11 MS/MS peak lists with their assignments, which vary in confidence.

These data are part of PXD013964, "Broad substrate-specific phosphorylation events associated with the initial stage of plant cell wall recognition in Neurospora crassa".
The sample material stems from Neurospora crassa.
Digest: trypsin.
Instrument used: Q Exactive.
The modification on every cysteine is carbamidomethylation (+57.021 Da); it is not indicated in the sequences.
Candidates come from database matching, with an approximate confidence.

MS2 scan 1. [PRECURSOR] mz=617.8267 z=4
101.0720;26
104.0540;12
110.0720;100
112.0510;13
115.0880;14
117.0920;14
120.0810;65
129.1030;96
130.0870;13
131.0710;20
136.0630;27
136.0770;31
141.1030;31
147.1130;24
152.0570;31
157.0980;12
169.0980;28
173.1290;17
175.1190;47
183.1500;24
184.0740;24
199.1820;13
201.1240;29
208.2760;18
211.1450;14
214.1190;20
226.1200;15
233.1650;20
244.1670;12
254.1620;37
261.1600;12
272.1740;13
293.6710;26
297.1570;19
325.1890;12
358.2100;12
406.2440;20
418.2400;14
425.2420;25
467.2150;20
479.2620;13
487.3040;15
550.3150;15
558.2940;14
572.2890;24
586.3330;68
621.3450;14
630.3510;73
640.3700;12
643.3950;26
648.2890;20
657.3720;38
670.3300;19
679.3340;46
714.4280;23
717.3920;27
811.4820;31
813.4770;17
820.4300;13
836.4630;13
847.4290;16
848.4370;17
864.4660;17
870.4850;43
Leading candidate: ERRPS(+79.97)VGAPLVDIQGGVAPAGVSR
ID confidence: 0.90
Monoisotopic mass: 2467.2697 Da
Annotated peaks:
mz,ion
175.1190,y1
418.2400,y4
586.3330,y6
293.6710,y6++
657.3720,y7
870.4850,y10
467.2150,b8++
572.2890,b10++
679.3340,b12++
630.3510,b12-H3PO4++
670.3300,b12-H2O++
214.1190,internal GGV
226.1200,internal GAP
297.1570,internal APAG
325.1890,internal VGAP
425.2420,internal PLVD
101.0720,Imm-Q

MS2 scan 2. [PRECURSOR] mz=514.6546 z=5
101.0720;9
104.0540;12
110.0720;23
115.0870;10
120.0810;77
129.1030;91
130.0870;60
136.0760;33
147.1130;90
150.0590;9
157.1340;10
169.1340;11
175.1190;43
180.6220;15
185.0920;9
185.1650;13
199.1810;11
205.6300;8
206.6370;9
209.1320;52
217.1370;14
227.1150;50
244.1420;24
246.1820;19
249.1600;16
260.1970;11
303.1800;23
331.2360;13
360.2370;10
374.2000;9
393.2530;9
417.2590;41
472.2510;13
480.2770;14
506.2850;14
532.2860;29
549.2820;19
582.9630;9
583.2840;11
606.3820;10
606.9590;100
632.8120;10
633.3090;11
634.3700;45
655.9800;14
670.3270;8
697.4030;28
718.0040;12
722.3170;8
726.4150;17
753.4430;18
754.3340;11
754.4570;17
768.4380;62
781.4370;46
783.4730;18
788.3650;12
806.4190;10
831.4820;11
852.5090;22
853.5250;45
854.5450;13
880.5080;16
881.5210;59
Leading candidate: SRPVSAMRPDGTYREDFADGGKR at M+1
ID confidence: 0.90
Monoisotopic mass: 2567.2299 Da
Annotated peaks:
mz,ion
175.1190,y1
360.2370,y3
180.6220,y3++
417.2590,y4
209.1320,y4++
532.2860,y5
244.1420,b2
549.2820,b10++
606.9590,b16+++
655.9800,b17+++
718.0040,b19+++
227.1150,b2-NH3
104.0540,Imm-M
120.0810,Imm-F
136.0760,Imm-Y

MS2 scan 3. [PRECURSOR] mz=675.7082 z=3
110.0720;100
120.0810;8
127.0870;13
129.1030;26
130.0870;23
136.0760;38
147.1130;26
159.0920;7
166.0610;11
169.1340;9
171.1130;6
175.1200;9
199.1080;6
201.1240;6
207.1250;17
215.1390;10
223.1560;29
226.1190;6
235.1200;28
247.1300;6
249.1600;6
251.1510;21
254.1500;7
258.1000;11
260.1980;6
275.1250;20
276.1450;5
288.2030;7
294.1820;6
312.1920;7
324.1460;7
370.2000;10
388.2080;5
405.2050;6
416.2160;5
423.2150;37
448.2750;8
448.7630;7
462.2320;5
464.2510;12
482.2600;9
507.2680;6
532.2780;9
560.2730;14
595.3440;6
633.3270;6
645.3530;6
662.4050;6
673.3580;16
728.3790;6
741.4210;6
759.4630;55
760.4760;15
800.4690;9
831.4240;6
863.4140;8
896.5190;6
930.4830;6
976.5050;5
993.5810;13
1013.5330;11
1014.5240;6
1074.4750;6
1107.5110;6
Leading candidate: VWHHISAVTPHPTLSTIK at M+1
ID confidence: 0.99
Monoisotopic mass: 2023.1003 Da
Annotated peaks:
mz,ion
147.1130,y1
260.1980,y2
448.2750,y4
662.4050,y6
759.4630,y7
896.5190,y8
448.7630,y8++
993.5810,y9
423.2150,b3
560.2730,b4
673.3580,b5
831.4240,b7
416.2160,b7++
930.4830,b8
633.3270,b11++
129.1030,y1-H2O
130.0870,y1-NH3
405.2050,b3-H2O
1013.5330,b9-H2O
507.2680,b9-H2O++
532.2780,a4
171.1130,internal AV
199.1080,internal TP
201.1240,internal IS
207.1250,internal PH-CO
215.1390,internal TL
223.1560,internal HI-CO
235.1200,internal PH
247.1300,internal HH-CO
251.1510,internal HI
275.1250,internal HH
294.1820,internal PTL-H2O
312.1920,internal PTL
324.1460,internal WH
388.2080,internal HHI
110.0720,Imm-H
159.0920,Imm-W

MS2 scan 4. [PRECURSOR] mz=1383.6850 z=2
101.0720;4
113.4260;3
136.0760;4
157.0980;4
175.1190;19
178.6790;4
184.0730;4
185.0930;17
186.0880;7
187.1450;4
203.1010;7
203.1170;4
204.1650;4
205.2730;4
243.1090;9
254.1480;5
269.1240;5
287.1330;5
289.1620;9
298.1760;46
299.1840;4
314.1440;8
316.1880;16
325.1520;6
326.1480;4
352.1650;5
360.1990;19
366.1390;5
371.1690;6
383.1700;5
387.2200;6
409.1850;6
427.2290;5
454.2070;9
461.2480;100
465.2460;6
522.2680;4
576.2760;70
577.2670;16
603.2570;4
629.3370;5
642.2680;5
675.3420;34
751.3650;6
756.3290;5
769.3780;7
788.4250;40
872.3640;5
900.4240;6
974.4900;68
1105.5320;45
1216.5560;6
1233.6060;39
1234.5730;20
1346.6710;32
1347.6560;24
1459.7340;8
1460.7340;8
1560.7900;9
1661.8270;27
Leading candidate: TTIAGGQGTMWTTLLQMGELVDTANR at M+1
ID confidence: 0.99
Monoisotopic mass: 2764.3524 Da
Annotated peaks:
mz,ion
175.1190,y1
289.1620,y2
360.1990,y3
461.2480,y4
576.2760,y5
675.3420,y6
788.4250,y7
974.4900,y9
1105.5320,y10
1233.6060,y11
1346.6710,y12
1459.7340,y13
1560.7900,y14
1661.8270,y15
203.1010,b2
316.1880,b3
387.2200,b4
629.3370,b7
1216.5560,y11-NH3
185.0930,b2-H2O
298.1760,b3-H2O
769.3780,b9-H2O
900.4240,b10-H2O
186.0880,internal GQ
243.1090,internal GGQ
269.1240,internal QGT-H2O
287.1330,internal QGT
314.1440,internal AGGQ
101.0720,Imm-Q
1460.7340,y13 iso1

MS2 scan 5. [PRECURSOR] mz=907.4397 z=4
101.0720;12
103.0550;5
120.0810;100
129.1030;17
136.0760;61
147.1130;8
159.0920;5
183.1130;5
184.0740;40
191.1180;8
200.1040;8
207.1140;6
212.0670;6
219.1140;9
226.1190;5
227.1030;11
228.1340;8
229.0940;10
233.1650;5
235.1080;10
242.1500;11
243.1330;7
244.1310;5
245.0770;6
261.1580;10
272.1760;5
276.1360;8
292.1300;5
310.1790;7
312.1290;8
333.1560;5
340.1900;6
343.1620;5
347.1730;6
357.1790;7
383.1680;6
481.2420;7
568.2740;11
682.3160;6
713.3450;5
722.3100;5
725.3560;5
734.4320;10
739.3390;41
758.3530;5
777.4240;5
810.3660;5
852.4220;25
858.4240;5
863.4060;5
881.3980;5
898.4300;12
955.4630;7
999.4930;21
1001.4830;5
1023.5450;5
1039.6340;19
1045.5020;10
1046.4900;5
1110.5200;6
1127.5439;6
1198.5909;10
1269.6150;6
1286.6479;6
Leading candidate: NNTAFVGAVFAGAFAFELAYDN(+0.98)GMDKVWDKINK at M+2
ID confidence: 0.35
Close rivals: NNTAFVGAVFAGAFAFELAYDNGMDKVWDKINK at M+3 (confidence 0.20); anything else (confidence 0.45)
Annotated peaks for the first candidate:
mz,ion
147.1130,y1
261.1580,y2
229.0940,b2
129.1030,y1-H2O
244.1310,y2-NH3
212.0670,b2-NH3
312.1290,b3-H2O
383.1680,b4-H2O
758.3530,b8-NH3
200.1040,internal AGA
228.1340,internal VGA
276.1360,internal FAG
347.1730,internal FAGA
120.0810,Imm-F
136.0760,Imm-Y
159.0920,Imm-W

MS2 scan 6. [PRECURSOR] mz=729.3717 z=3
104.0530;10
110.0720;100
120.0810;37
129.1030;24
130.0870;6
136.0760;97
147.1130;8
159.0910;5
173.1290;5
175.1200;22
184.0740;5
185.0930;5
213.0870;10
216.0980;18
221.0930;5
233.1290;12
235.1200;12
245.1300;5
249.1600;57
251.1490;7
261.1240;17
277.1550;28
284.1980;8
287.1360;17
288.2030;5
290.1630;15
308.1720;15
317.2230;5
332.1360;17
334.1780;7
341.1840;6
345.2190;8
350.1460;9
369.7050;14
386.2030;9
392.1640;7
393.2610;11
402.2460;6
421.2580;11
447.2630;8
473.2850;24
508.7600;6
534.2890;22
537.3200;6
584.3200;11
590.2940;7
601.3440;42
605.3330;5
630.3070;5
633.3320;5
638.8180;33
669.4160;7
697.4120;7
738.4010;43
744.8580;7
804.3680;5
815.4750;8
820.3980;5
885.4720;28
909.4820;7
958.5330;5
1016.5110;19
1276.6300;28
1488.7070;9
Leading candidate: YLLGLHPDPYMFHQANLR at M+1
ID confidence: 0.98
Monoisotopic mass: 2184.0939 Da
Annotated peaks:
mz,ion
175.1200,y1
288.2030,y2
402.2460,y3
473.2850,y4
601.3440,y5
738.4010,y6
369.7050,y6++
885.4720,y7
1016.5110,y8
508.7600,y8++
590.2940,y9++
1276.6300,y10
638.8180,y10++
1488.7070,y12
744.8580,y12++
277.1550,b2
447.2630,b4
697.4120,b6
909.4820,b8
584.3200,y5-NH3
630.3070,y10-NH3++
249.1600,a2
185.0930,internal PD-CO
213.0870,internal PD
233.1290,internal PY-CO
235.1200,internal HP
251.1490,internal LH
261.1240,internal PY
284.1980,internal LLG
308.1720,internal GLH
350.1460,internal HPD
392.1640,internal PYM
421.2580,internal LGLH
104.0530,Imm-M
110.0720,Imm-H
120.0810,Imm-F
136.0760,Imm-Y

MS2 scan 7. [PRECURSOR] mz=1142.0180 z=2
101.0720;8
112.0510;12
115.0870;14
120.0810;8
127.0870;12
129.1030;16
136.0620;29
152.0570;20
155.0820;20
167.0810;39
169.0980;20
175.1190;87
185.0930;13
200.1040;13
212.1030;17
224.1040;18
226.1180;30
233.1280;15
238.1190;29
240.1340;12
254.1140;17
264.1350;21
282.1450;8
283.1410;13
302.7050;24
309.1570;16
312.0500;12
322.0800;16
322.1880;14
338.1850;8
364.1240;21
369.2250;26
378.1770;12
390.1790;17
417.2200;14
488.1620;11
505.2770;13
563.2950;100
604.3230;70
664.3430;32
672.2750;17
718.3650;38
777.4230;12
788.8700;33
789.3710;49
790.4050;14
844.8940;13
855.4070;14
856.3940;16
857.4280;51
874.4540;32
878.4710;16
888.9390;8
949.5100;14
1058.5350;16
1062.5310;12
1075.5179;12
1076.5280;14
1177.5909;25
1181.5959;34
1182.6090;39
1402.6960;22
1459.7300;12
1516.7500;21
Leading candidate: GPS(+79.97)PSPYGGPQGGNATLTPQYR at M+1
ID confidence: 0.85
Close rivals: GPSPS(+79.97)PYGGPQGGNATLTPQYR at M+1 (confidence 0.10)
Monoisotopic mass: 2281.0165 Da
Annotated peaks for the first candidate:
mz,ion
175.1190,y1
338.1850,y2
563.2950,y4
664.3430,y5
777.4230,y6
878.4710,y7
949.5100,y8
1177.5909,y11
1402.6960,y13
1459.7300,y14
1516.7500,y15
888.9390,y17++
155.0820,b2
322.0800,b3
224.1040,b3-H3PO4
488.1620,b5-H2O
127.0870,a2
212.1030,internal GGP
264.1350,internal PSP-H2O
282.1450,internal PSP
283.1410,internal GPQ
101.0720,Imm-Q

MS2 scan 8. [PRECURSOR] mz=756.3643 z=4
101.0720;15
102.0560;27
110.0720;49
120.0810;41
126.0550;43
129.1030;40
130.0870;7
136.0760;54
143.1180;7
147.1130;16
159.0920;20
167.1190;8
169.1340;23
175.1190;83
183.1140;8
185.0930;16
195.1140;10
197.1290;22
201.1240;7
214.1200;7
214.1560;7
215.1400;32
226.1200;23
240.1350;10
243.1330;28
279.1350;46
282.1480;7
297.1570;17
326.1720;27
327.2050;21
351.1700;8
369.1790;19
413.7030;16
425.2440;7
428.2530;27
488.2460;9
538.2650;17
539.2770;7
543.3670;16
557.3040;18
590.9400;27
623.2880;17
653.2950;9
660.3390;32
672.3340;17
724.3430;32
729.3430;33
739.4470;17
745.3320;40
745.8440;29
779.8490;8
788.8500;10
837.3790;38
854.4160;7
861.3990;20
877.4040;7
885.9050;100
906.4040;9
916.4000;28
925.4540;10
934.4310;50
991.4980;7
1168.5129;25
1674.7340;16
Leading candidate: IEGTVNDPVEVPPPSPSHGSYHWTFDR at M+2
ID confidence: 0.99
Monoisotopic mass: 3019.4100 Da
Annotated peaks:
mz,ion
175.1190,y1
538.2650,y4
724.3430,y5
861.3990,y6
1168.5129,y9
653.2950,y10++
745.3320,y12++
788.8500,y13++
837.3790,y14++
885.9050,y15++
590.9400,y15+++
934.4310,y16++
623.2880,y16+++
243.1330,b2
729.3430,b7
925.4540,b9
779.8490,y13-H2O++
877.4040,y15-NH3++
282.1480,b3-H2O
215.1400,a2
167.1190,internal PP-CO
169.1340,internal PV-CO
183.1140,internal TV-H2O
185.0930,internal PS
195.1140,internal PP
197.1290,internal PV
201.1240,internal TV
214.1200,internal VN
326.1720,internal PVE
369.1790,internal PSPS
102.0560,Imm-E
110.0720,Imm-H
120.0810,Imm-F
136.0760,Imm-Y
159.0920,Imm-W

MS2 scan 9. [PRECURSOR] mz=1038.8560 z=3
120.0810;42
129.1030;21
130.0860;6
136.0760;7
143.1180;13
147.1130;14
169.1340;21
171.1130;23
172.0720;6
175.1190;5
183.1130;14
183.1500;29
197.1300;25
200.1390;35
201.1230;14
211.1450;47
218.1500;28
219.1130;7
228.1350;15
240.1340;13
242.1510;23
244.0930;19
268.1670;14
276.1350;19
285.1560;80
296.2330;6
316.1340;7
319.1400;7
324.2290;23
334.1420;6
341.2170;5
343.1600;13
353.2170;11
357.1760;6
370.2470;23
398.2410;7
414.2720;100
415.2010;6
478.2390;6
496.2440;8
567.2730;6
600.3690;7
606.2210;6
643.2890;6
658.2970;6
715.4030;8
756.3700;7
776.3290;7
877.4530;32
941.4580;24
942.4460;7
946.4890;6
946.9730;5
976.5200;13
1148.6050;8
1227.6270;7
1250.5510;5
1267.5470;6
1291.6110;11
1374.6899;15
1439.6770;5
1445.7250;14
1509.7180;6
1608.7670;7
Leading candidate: LGNIDAFQLADGILYAFNHVGQLTGM(+15.99)YR at M+1
ID confidence: 0.85
Close rivals: anything else (confidence 0.15)
Monoisotopic mass: 3112.5440 Da
Annotated peaks:
mz,ion
175.1190,y1
643.2890,y5
756.3700,y6
941.4580,y8
1291.6110,y11
1509.7180,y13
171.1130,b2
285.1560,b3
398.2410,b4
478.2390,y4-CH4SO
877.4530,y8-CH4SO
976.5200,y9-CH4SO
1374.6899,y12-CH4SO
1445.7250,y13-CH4SO
496.2440,b5-NH3
567.2730,b6-NH3
1227.6270,b23-NH3++
143.1180,a2
370.2470,a4
244.0930,internal ADG
334.1420,internal DAF
343.1600,internal NID
357.1760,internal LADG
120.0810,Imm-F
136.0760,Imm-Y

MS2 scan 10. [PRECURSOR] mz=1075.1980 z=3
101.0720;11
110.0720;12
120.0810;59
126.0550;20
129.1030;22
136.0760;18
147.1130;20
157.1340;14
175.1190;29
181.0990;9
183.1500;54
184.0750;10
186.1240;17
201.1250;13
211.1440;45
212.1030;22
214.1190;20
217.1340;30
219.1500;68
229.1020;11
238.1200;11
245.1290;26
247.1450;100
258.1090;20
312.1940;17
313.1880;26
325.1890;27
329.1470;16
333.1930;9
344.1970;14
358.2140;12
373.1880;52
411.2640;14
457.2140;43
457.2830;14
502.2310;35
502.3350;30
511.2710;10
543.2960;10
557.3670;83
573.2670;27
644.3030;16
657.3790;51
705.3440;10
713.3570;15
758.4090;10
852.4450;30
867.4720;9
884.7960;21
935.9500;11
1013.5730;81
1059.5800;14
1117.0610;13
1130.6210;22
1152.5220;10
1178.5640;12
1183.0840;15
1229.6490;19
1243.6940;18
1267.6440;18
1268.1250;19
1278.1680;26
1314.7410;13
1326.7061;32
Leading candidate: AIGSCGSYLDGGTNVPFQEAAIPMLDPTLVK at M+2
ID confidence: 0.30
Close rivals: AIGSCGSYLDGGTN(+0.98)VPFQEAAIPMLDPTLVK at M+1 (confidence 0.25); AIGSCGSYLDGGTNVPFQ(+0.98)EAAIPMLDPTLVK at M+1 (confidence 0.05); anything else (confidence 0.40)
Annotated peaks for the first candidate:
mz,ion
147.1130,y1
557.3670,y5
1013.5730,y9
129.1030,y1-H2O
157.1340,a2
101.0720,Imm-Q
120.0810,Imm-F
136.0760,Imm-Y

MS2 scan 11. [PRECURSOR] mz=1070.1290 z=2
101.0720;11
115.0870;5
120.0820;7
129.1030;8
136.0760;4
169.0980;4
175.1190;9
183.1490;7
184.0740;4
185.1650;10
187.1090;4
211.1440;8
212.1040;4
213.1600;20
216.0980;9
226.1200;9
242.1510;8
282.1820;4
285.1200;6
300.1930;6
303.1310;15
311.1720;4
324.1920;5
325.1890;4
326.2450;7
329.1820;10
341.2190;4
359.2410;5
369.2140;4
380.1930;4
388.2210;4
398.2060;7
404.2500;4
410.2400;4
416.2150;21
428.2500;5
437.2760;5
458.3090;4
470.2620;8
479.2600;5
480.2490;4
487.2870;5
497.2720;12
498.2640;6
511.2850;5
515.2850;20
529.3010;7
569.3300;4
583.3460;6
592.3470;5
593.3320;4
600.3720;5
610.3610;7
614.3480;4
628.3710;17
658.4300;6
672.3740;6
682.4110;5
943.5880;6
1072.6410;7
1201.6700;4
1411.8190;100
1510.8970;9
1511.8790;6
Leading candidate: LVSSQLVPLEETALSLVLAR at M+1
ID confidence: 0.99
Monoisotopic mass: 2137.2358 Da
Annotated peaks:
mz,ion
175.1190,y1
359.2410,y3
458.3090,y4
658.4300,y6
943.5880,y9
1072.6410,y10
1201.6700,y11
1411.8190,y13
1510.8970,y14
213.1600,b2
300.1930,b3
515.2850,b5
628.3710,b6
592.3470,y11-H2O++
282.1820,b3-H2O
369.2140,b4-H2O
497.2720,b5-H2O
498.2640,b5-NH3
610.3610,b6-H2O
185.1650,a2
487.2870,a5
600.3720,a6
169.0980,internal VS-H2O
183.1490,internal PL-CO
187.1090,internal VS
211.1440,internal PL
216.0980,internal SQ
242.1510,internal QL
285.1200,internal SSQ-H2O
303.1310,internal SSQ
311.1720,internal SQL-H2O
326.2450,internal LVL
329.1820,internal SQL
341.2190,internal QLV
416.2150,internal SSQL
428.2500,internal SQLV
101.0720,Imm-Q